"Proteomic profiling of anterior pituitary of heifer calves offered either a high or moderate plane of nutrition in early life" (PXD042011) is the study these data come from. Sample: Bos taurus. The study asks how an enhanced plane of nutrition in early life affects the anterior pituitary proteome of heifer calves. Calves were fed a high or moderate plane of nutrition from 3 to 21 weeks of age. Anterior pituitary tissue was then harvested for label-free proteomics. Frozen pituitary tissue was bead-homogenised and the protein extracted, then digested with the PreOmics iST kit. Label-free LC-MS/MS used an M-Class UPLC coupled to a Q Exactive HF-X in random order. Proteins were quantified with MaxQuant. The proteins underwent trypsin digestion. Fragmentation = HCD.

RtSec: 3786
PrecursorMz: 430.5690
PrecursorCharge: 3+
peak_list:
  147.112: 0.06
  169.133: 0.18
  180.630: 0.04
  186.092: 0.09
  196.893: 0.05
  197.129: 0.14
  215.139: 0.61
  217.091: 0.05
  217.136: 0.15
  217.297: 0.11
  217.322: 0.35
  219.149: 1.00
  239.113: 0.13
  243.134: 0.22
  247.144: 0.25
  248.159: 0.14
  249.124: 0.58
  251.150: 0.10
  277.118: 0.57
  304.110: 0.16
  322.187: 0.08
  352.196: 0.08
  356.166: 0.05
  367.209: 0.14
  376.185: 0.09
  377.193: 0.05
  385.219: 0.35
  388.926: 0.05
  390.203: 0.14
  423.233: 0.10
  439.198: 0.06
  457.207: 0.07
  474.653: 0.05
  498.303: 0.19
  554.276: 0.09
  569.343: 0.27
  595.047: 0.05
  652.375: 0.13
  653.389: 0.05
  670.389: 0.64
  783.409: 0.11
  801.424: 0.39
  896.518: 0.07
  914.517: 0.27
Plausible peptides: {"VFELMTALHTK": 0.99}
Chemical formula: C59H96N14O16S
Calculated monoisotopic mass: 1288.6849 Da
Precursor error: +0.2 ppm
Taxon: Bos taurus
Neutral mass: 1288.685 Da
Residues whose order the peaks leave open: V1-F2
Peak assignments: y1 147.112; internal EL-CO 215.139; a2 219.149; internal HT 239.113; internal EL 243.134; b2 247.144; y2 248.159; internal FE-CO 249.124; internal LH 251.150; internal FE 277.118; internal ALH 322.187; internal LHT 352.196; y3-H2O 367.209; b3 376.185; y3 385.219; internal FEL 390.203; internal TALH 423.233; y4 498.303; y5 569.343; y6-H2O 652.375; y6 670.389; y7-H2O 783.409; y7 801.424; y8-H2O 896.518; y8 914.517